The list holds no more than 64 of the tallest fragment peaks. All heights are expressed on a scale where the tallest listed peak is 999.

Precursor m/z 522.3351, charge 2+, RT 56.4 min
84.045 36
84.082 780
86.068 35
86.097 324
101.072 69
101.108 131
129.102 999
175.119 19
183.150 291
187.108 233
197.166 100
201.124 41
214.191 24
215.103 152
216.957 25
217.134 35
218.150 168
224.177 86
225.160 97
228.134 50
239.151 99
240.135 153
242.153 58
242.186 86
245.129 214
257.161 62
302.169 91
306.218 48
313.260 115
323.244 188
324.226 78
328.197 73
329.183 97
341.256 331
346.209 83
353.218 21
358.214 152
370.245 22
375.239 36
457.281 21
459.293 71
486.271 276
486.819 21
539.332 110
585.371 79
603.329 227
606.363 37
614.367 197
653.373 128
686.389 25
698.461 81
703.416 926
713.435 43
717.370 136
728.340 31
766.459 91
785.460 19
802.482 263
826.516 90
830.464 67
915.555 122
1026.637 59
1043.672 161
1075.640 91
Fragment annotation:
| m/z | ion |
|---|---|
| 218.150 | y2 +KA |
| 346.209 | y3 +Q |
| 459.293 | y4 +I |
| 606.363 | y5 +F |
| 703.416 | y6 +P |
| 802.482 | y7 +V |
| 242.186 | b2 +KL |
| 341.256 | b3 +V |
| 585.371 | b5 +PF |
| 698.461 | b6 +I |
| 826.516 | b7 +Q |
| 201.124 | y2-17 |
| 328.197 | y3-18 |
| 329.183 | y3-17 |
| 686.389 | y6-17 |
| 785.460 | y7-17 |
| 224.177 | b2-18 |
| 225.160 | b2-17 |
| 323.244 | b3-18 |
| 324.226 | b3-17 |
| 101.108 | a1 |
| 214.191 | a2 |
| 313.260 | a3 |
| 358.214 | int. PFI |
| 370.245 | int. IQK |
| 457.281 | int. LVPF |
| 486.271 | int. PFIQ |
| 614.367 | int. PFIQK |
| 84.045 | imm Q-17 |
| 84.082 | imm K-17 |
| 86.097 | imm L/I |
| 101.072 | imm Q |
Shortlist:
1. KLVPFIQKA | firm
Modified residues: none
Elemental formula: C51H86N12O11
Calculated mass: 1042.6539 Da
Cleavages seen: 6 of 8
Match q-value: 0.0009
Observed mass: 1042.656 Da
Residues whose order the peaks leave open: K1-L2, K8-A9

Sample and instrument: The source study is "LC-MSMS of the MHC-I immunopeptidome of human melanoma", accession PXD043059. Organism of origin: Homo sapiens. Sample conditions: extract: MHC class I immunoprecipitated peptides. Enzyme: none (no digestion step). Instrument of acquisition: orbitrap.